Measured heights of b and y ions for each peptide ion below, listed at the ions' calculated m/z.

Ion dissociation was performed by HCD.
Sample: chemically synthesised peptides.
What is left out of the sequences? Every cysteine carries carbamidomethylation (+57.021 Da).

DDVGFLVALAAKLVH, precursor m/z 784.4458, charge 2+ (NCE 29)
```text
1412.815; 23 (b14)
1313.746; 15 (b13)
1238.762; 20 (y12)
1181.740; 15 (y11)
1034.672; 50 (y10)
1001.530; 8 (b10)
921.588; 89 (y9)
822.520; 100 (y8)
817.409; 22 (b8)
751.482; 44 (y7)
746.372; 16 (b7)
669.419; 15 (y13(2+))
647.304; 48 (b6)
638.398; 39 (y6)
619.885; 28 (y12(2+))
591.374; 13 (y11(2+))
567.361; 27 (y5)
534.219; 52 (b5)
496.324; 15 (y4)
387.151; 45 (b4)
368.229; 15 (y3)
330.130; 15 (b3)
255.145; 23 (y2)
231.061; 22 (b2)
156.077; 94 (y1)
```

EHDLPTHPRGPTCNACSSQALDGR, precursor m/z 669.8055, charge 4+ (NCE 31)
```text
1073.463; 3 (b19(2+))
1064.479; 12 (y10)
993.442; 48 (y9)
992.447; 7 (y18(2+))
965.918; 4 (b17(2+))
923.918; 14 (y17(2+))
922.402; 11 (b16(2+))
875.391; 3 (y16(2+))
842.386; 30 (b15(2+))
833.411; 100 (y8)
830.379; 10 (b7)
806.868; 32 (b14(2+))
804.038; 3 (y22(3+))
749.846; 10 (b13(2+))
746.379; 55 (y7)
693.320; 8 (b6)
669.831; 47 (b12(2+))
661.967; 3 (y18(3+))
659.347; 41 (y6)
615.270; 5 (b16(3+))
592.273; 3 (b5)
570.781; 4 (b10(2+))
561.927; 25 (b15(3+))
542.270; 2 (b9(2+))
538.248; 21 (b14(3+))
531.289; 92 (y5)
500.233; 6 (b13(3+))
497.225; 6 (y9(2+))
495.220; 25 (b4)
460.251; 44 (y4)
415.693; 6 (b7(2+))
382.136; 28 (b3)
347.167; 35 (y3)
330.177; 4 (y6(2+))
267.109; 35 (b2)
232.140; 76 (y2)
230.629; 1 (y4(2+))
175.119; 7 (y1)
```

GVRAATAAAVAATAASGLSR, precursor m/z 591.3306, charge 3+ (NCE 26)
```text
1010.574; 4 (b12)
939.537; 15 (b11)
904.485; 37 (y10)
868.500; 30 (b10)
833.448; 48 (y9)
769.432; 100 (b9)
762.410; 67 (y8)
698.394; 22 (b8)
661.363; 52 (y7)
627.357; 7 (b7)
590.326; 85 (y6)
556.320; 26 (b6)
519.289; 48 (y5)
505.791; 22 (b12(2+))
470.272; 74 (b11(2+))
434.754; 74 (b10(2+))
432.257; 33 (y4)
385.219; 56 (b9(2+))
381.709; 7 (y8(2+))
349.701; 11 (b8(2+))
262.151; 7 (y2)
175.119; 11 (y1)
```

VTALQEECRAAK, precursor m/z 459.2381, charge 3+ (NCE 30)
```text
1104.547; 5 (y9)
991.463; 20 (y8)
863.404; 32 (y7)
734.361; 15 (y6)
638.819; 92 (y11(2+))
605.319; 13 (y5)
588.296; 100 (y10(2+))
579.782; 6 (b10(2+))
552.777; 54 (y9(2+))
544.264; 2 (b9(2+))
496.235; 26 (y8(2+))
445.288; 4 (y4)
432.206; 4 (y7(2+))
367.684; 2 (y6(2+))
303.163; 2 (y5(2+))
289.187; 2 (y3)
218.150; 4 (y2)
201.123; 22 (b2)
147.113; 13 (y1)
145.097; 8 (y3(2+))
```

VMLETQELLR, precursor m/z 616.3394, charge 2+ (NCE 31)
```text
1132.603; 12 (y9)
1001.563; 100 (y8)
888.479; 62 (y7)
759.436; 54 (y6)
658.388; 16 (y5)
530.330; 10 (y4)
501.285; 3 (y8(2+))
401.287; 7 (y3)
380.222; 2 (y6(2+))
344.200; 7 (b3)
288.203; 5 (y2)
231.116; 42 (b2)
175.119; 7 (y1)
```

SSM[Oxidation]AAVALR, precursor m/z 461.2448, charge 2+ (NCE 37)
```text
747.418; 6 (y7)
600.383; 100 (y6)
529.346; 63 (y5)
458.309; 45 (y4)
393.144; 3 (b4)
359.240; 29 (y3)
322.107; 10 (b3)
288.203; 8 (y2)
175.119; 38 (y1)
175.071; 11 (b2)
```

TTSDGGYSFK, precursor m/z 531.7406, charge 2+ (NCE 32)
```text
961.426; 9 (y9)
860.378; 100 (y8)
773.346; 25 (y7)
658.320; 38 (y6)
601.298; 7 (y5)
544.277; 5 (y4)
381.213; 18 (y3)
294.181; 12 (y2)
203.103; 34 (b2)
147.113; 8 (y1)
```

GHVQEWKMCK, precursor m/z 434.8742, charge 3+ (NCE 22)
```text
881.401; 7 (y6)
737.337; 7 (b6)
566.279; 14 (y4)
554.768; 100 (y8(2+))
551.257; 43 (b5)
505.233; 21 (y7(2+))
438.184; 21 (y3)
376.683; 57 (y5(2+))
294.156; 14 (b3)
195.088; 50 (b2)
```

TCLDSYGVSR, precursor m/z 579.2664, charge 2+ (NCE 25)
```text
1056.478; 3 (y9)
896.447; 100 (y8)
783.363; 60 (y7)
668.336; 26 (y6)
581.304; 12 (y5)
577.229; 2 (b5)
528.743; 18 (y9(2+))
490.197; 7 (b4)
418.241; 15 (y4)
375.170; 10 (b3)
361.219; 2 (y3)
262.151; 8 (y2)
262.086; 65 (b2)
175.119; 2 (y1)
```

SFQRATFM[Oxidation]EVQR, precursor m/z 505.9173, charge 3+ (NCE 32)
```text
1114.499; 2 (b9)
997.477; 1 (y8)
985.456; 2 (b8)
838.421; 24 (b7)
825.392; 8 (y6)
714.856; 10 (y11(2+))
691.352; 31 (b6)
678.324; 31 (y5)
641.322; 100 (y10(2+))
590.305; 8 (b5)
577.293; 17 (y9(2+))
531.289; 81 (y4)
519.267; 10 (b4)
419.714; 2 (b7(2+))
413.200; 4 (y6(2+))
402.246; 42 (y3)
346.180; 4 (b6(2+))
339.666; 4 (y5(2+))
303.178; 29 (y2)
295.656; 1 (b5(2+))
260.137; 4 (b4(2+))
235.108; 17 (b2)
175.119; 21 (y1)
```

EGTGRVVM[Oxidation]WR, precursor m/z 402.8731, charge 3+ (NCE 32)
```text
706.370; 6 (y5)
607.302; 18 (y4)
539.285; 25 (y9(2+))
510.774; 28 (y8(2+))
508.234; 65 (y3)
460.250; 100 (y7(2+))
431.739; 13 (y6(2+))
361.198; 63 (y2)
304.155; 3 (y4(2+))
254.620; 1 (y3(2+))
187.071; 3 (b2)
175.119; 53 (y1)
```

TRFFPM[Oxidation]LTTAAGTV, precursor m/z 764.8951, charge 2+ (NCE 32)
```text
1310.656; 32 (b12)
1253.635; 46 (b11)
1182.598; 80 (b10)
1111.560; 20 (b9)
1010.513; 26 (b8)
909.465; 45 (b7)
796.381; 54 (b6)
649.346; 21 (b5)
627.321; 14 (b11(2+))
556.284; 27 (b9(2+))
552.293; 100 (b4)
519.277; 18 (y6)
505.760; 31 (b8(2+))
455.236; 46 (b7(2+))
219.134; 59 (y2)
118.086; 32 (y1)
```

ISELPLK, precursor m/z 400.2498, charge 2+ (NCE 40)
```text
686.408; 11 (y6)
599.376; 2 (y5)
470.334; 14 (y4)
357.250; 100 (y3)
330.166; 10 (b3)
260.197; 28 (y2)
201.123; 4 (b2)
147.113; 41 (y1)
```